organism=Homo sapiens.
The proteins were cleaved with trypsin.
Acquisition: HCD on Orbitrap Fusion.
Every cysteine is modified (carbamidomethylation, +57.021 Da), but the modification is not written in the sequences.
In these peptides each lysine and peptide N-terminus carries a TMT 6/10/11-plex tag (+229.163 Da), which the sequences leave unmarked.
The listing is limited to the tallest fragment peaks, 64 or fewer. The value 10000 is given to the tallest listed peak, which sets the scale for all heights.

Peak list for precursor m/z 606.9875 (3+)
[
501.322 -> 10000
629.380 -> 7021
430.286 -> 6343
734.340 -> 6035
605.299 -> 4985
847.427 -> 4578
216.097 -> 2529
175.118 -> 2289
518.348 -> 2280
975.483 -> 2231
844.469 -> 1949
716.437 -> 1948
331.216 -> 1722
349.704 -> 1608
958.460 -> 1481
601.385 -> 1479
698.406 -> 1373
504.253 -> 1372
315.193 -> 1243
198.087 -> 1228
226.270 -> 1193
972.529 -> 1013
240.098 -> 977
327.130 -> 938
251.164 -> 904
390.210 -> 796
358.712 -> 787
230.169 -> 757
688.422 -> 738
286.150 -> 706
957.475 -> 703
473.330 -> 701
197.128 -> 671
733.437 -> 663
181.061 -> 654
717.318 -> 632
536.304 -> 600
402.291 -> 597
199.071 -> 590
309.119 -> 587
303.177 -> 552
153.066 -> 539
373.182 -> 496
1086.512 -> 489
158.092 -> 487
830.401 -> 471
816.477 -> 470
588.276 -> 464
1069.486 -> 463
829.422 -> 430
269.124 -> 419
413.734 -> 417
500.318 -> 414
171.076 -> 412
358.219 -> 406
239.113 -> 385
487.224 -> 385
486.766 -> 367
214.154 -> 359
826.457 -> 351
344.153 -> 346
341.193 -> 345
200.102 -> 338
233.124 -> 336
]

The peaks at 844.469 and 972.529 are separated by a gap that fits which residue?
Gap: 128.060 | Match: glutamine (Q) | Residue mass: 128.059

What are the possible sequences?
TVAQSQQLETNSQR (0.99)

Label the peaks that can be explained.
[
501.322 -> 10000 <b3>
629.380 -> 7021 <b4>
430.286 -> 6343 <b2>
734.340 -> 6035 <y6>
605.299 -> 4985 <y5>
847.427 -> 4578 <y7>
216.097 -> 2529 <internal QS>
175.118 -> 2289 <y1>
518.348 -> 2280 <n/a>
975.483 -> 2231 <y8>
844.469 -> 1949 <b6>
716.437 -> 1948 <n/a>
331.216 -> 1722 <b1>
349.704 -> 1608 <n/a>
958.460 -> 1481 <y8-17>
601.385 -> 1479 <a4>
698.406 -> 1373 <b5-18>
504.253 -> 1372 <y4>
315.193 -> 1243 <n/a>
198.087 -> 1228 <internal QS-18>
226.270 -> 1193 <n/a>
972.529 -> 1013 <b7>
240.098 -> 977 <n/a>
327.130 -> 938 <n/a>
251.164 -> 904 <n/a>
390.210 -> 796 <y3>
358.712 -> 787 <n/a>
230.169 -> 757 <intact tag>
688.422 -> 738 <n/a>
286.150 -> 706 <y2-17>
957.475 -> 703 <y8-18>
473.330 -> 701 <a3>
197.128 -> 671 <n/a>
733.437 -> 663 <n/a>
181.061 -> 654 <n/a>
717.318 -> 632 <y6-17>
536.304 -> 600 <n/a>
402.291 -> 597 <a2>
199.071 -> 590 <n/a>
309.119 -> 587 <n/a>
303.177 -> 552 <y2>
153.066 -> 539 <n/a>
373.182 -> 496 <y3-17>
1086.512 -> 489 <y9-17>
158.092 -> 487 <y1-17>
830.401 -> 471 <y7-17>
816.477 -> 470 <a6>
588.276 -> 464 <y5-17>
1069.486 -> 463 <n/a>
829.422 -> 430 <y7-18>
269.124 -> 419 <n/a>
413.734 -> 417 <n/a>
500.318 -> 414 <n/a>
171.076 -> 412 <n/a>
358.219 -> 406 <n/a>
239.113 -> 385 <n/a>
487.224 -> 385 <y4-17>
486.766 -> 367 <n/a>
214.154 -> 359 <n/a>
826.457 -> 351 <b6-18>
344.153 -> 346 <n/a>
341.193 -> 345 <n/a>
200.102 -> 338 <internal AQ>
233.124 -> 336 <n/a>
]

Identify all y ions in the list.
y1, y2, y3, y4, y5, y6, y7 and y8.